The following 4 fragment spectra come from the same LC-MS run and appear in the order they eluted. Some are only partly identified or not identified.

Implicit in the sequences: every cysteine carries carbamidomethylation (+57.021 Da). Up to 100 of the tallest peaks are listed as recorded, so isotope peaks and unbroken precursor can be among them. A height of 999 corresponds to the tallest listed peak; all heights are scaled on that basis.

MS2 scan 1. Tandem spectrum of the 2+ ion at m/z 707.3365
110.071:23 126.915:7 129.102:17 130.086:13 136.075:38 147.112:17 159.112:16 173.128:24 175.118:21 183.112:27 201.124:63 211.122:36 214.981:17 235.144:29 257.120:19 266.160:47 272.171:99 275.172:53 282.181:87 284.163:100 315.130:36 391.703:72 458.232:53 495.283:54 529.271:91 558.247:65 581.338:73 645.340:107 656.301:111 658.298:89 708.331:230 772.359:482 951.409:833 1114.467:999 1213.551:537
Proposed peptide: unassigned

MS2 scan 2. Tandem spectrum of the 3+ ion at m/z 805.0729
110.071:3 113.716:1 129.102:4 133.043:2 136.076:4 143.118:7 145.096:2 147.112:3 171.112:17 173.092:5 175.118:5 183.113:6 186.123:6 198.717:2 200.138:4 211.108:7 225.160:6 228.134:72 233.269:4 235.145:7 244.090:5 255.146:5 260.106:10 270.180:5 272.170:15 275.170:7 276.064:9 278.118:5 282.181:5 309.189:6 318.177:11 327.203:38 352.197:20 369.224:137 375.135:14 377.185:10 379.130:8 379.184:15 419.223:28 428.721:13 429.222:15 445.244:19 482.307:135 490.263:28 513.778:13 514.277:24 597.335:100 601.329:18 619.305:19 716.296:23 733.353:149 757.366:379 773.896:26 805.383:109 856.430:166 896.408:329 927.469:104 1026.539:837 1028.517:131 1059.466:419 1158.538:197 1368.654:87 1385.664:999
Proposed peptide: CFVEWIPNNVKVAVCDIPPR
Posterior probability: 90%
Formula: C109H169N29O29S2
Source protein: Tubulin beta chain (TUBB1, A0A3Q1M442)
Organism: Bos taurus
Termini: one end was not made by the enzyme
What each peak is: 175.118 [y1], 272.170 [y2], 369.224 [y3], 482.307 [y4], 597.335 [y5], 757.366 [y6], 379.184 [y6++], 856.430 [y7], 428.721 [y7++], 927.469 [y8], 1026.539 [y9], 513.778 [y9++], 255.146 [y2-NH3], 352.197 [y3-NH3], 133.043 [a1], 143.118 [internal-VA-CO], 171.112 [internal-VA], 260.106 [internal-VC], 270.180 [internal-VAV], 276.064 [internal-CD], 375.135 [internal-VCD]

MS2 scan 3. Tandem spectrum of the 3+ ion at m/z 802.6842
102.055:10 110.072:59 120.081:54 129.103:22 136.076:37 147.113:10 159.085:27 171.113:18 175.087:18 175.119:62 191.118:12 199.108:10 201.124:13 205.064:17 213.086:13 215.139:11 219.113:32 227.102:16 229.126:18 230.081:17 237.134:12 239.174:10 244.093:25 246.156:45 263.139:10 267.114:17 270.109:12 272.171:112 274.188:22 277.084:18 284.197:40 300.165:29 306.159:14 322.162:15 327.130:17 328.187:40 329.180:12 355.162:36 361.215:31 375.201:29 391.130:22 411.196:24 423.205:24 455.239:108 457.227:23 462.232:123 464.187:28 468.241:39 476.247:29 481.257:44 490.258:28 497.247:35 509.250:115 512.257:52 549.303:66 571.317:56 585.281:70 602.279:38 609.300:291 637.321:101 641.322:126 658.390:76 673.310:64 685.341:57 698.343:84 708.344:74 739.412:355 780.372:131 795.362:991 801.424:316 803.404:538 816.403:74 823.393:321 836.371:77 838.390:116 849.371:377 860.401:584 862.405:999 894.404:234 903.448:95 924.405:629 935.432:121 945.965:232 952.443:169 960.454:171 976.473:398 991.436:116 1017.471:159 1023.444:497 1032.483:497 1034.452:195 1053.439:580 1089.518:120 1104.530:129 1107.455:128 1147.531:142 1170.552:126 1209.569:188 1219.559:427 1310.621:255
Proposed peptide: AFVHWYVGEGMEEGEFCEAR as its M+3 isotope
Posterior probability: 50%
What each peak is: 175.119 [y1], 246.156 [y2], 375.201 [y3], 219.113 [b2], 455.239 [b4], 641.322 [b5], 903.448 [b7], 1089.518 [b9], 229.126 [y2-NH3], 300.165 [b3-H2O], 191.118 [a2], 102.055 [Imm-E], 110.072 [Imm-H], 120.081 [Imm-F], 136.076 [Imm-Y]

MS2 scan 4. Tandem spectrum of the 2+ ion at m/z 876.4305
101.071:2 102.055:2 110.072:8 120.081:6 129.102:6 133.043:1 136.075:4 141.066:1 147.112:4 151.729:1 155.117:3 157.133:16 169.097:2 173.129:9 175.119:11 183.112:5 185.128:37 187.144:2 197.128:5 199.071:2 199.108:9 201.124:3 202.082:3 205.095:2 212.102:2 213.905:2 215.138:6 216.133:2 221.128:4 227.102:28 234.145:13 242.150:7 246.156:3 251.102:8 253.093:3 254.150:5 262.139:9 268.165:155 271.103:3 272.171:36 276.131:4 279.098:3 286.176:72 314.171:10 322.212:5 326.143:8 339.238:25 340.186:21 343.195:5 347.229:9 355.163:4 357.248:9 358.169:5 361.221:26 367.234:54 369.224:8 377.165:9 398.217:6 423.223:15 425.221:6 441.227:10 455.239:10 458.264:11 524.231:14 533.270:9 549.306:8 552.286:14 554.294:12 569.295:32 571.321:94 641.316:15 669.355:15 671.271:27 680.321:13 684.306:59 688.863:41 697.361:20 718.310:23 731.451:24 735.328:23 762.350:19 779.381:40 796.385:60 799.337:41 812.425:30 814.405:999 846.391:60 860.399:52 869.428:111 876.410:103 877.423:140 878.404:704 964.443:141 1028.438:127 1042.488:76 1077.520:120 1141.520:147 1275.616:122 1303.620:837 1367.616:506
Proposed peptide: ALTVPELTQQM(+15.99)FDSK(+27.99)
Posterior probability: 35%
Competing matches: ALTVPELTQQM(+15.99)FDS(+27.99)K (prob. 25%)
These differ only in where the modification sits.
What each peak is (first sequence): 262.139 [y2], 377.165 [y3], 524.231 [y4], 671.271 [y5], 799.337 [y6], 1028.438 [y8], 1141.520 [y9], 1367.616 [y11], 684.306 [y11++], 185.128 [b2], 286.176 [b3], 735.328 [y6-CH4SO], 964.443 [y8-CH4SO], 1077.520 [y9-CH4SO], 1303.620 [y11-CH4SO], 268.165 [b3-H2O], 367.234 [b4-H2O], 157.133 [a2], 340.186 [internal-PEL], 343.195 [internal-LTQ], 358.169 [internal-TQQ], 569.295 [internal-PELTQ], 101.071 [Imm-Q], 102.055 [Imm-E], 120.081 [Imm-F]

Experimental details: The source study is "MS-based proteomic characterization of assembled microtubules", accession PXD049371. Derived from Bos taurus. Sample conditions: material: purified brain tubulin; treatment: none (purified tubulin). Protease for the digest: trypsin. Acquisition was done on Q Exactive HF.